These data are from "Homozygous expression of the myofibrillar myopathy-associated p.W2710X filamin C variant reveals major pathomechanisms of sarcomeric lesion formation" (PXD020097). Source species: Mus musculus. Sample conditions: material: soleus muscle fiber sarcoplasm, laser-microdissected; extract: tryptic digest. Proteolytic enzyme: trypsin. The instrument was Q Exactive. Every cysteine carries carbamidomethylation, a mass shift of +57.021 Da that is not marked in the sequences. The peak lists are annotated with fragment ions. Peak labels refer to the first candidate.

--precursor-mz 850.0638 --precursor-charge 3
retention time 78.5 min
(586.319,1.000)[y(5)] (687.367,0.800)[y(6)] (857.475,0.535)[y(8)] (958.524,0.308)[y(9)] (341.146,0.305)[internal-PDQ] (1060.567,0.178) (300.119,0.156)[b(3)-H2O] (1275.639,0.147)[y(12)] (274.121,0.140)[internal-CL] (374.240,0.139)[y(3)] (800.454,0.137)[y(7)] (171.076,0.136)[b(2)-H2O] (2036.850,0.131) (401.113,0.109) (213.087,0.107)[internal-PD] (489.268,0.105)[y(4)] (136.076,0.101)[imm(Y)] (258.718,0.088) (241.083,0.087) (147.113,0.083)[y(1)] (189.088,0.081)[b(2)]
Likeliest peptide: STEECLSYFGVSETTGLTPDQVK (highly likely)
Calculated mass: 2547.1687 Da | Error: +0.4 ppm | Share of listed intensity explained: 88% | Protein match: Sarcoplasmic/endoplasmic reticulum calcium ATPase 1 (Atp2a1, Q8R429) | Residues: 8-30 | Taxon: Mus musculus | Measured neutral mass: 2547.170 Da